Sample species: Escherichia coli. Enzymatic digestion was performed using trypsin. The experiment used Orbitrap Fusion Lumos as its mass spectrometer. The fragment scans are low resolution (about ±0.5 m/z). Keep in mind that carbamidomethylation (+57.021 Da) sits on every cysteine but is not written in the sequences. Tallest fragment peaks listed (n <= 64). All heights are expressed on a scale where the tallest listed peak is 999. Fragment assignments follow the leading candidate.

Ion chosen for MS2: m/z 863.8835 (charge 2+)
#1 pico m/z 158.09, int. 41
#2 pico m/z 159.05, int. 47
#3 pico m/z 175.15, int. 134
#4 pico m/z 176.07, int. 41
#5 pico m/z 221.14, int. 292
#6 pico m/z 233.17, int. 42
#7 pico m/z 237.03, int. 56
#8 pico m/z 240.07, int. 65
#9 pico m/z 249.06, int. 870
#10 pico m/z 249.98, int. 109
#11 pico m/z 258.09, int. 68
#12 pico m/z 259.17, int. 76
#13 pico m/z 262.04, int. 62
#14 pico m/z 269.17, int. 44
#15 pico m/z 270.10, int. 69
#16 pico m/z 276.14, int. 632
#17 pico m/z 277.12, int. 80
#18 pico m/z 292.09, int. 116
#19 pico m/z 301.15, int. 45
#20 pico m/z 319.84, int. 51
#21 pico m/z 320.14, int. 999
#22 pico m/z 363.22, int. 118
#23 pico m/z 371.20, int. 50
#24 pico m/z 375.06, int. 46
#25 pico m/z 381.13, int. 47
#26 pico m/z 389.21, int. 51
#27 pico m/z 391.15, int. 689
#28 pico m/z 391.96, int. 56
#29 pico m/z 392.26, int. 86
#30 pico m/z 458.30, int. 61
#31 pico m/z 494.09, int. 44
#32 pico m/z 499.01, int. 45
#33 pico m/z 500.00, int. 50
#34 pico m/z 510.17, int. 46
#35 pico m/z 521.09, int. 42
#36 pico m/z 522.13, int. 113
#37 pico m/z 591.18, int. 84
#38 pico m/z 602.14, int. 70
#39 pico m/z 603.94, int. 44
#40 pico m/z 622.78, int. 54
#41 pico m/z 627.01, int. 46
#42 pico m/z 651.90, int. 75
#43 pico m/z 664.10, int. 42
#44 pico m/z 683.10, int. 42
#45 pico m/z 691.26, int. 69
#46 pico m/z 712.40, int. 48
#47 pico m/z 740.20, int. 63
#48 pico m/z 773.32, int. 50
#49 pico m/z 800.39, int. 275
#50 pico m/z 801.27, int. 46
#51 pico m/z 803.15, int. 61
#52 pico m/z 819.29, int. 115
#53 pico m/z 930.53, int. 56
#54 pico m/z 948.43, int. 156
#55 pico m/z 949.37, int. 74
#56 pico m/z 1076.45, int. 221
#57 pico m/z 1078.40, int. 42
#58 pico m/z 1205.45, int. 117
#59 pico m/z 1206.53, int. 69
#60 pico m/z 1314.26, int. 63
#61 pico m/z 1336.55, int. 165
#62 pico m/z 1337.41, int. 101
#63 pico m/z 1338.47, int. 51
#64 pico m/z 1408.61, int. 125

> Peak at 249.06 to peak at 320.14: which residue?
The residue mass of alanine (A) is 71.04, which matches the gap of 71.08.

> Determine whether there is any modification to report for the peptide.
Yes. Modification entry: cyclisation to pyroglutamate on the N-terminus.

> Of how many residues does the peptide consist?
Residue count: 14.

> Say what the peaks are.
158.09 y1-NH3
159.05 Imm-W
175.15 y1
221.14 a2
249.06 b2
258.09 y2-H2O
259.17 y2-NH3
276.14 y2
292.09 a3
320.14 b3
363.22 a4
391.15 y3 or b4
494.09 a5
522.13 b5
691.26 y5
819.29 y6
948.43 y7
949.37 y7 13C
1076.45 y8
1205.45 y9 or b10-NH3
1336.55 y10 or b11

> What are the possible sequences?
(pyro)-QHAAMEKEQWNDTR 99%

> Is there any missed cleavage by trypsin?
Missed sites: 1, after K7.